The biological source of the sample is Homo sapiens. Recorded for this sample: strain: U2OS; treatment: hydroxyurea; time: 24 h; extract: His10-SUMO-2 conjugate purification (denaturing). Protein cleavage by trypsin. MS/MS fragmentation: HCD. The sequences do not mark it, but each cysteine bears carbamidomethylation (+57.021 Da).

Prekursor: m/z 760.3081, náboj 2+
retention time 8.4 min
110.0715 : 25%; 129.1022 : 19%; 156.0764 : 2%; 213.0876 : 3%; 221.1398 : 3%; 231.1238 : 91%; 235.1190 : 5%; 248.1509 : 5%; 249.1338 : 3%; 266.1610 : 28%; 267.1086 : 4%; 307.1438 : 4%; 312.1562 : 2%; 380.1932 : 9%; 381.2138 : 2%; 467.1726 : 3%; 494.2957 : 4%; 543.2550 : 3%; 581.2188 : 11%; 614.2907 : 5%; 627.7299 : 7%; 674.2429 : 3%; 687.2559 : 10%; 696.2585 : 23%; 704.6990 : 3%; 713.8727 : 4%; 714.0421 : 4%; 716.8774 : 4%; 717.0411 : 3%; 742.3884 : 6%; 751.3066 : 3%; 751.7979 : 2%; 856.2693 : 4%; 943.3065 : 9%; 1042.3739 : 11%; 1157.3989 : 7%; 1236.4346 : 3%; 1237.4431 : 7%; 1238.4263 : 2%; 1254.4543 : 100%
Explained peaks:
307.1438	y2
467.1726	y3
581.2188	y4
856.2693	y6
943.3065	y7
1042.3739	y8
1157.3989	y9
1254.4543	y10
627.7299	y10²⁺
696.2585	y11²⁺
266.1610	b2
687.2559	b11²⁺
129.1022	y1-H2O
1236.4346	y10-H2O
248.1509	b2-H2O
249.1338	b2-NH3
751.3066	precursor-H2O²⁺
751.7979	precursor-NH3²⁺
213.0876	internal-PD
235.1190	internal-HP
312.1562	internal-PDV
674.2429	internal-PDVSCD
110.0715	immonium H
Matches: {"KHPDVSCDNCCK": "99%"}
Calculated mass: 1518.6014 Da
Cleavages seen: 10 of 11
From protein: RecQ-like DNA helicase BLM (BLM, P54132)
Position in protein: 1057-1068
Protein's organism: Homo sapiens
Neutral mass: 1518.602 Da
Residues the ladder does not order: C7-D8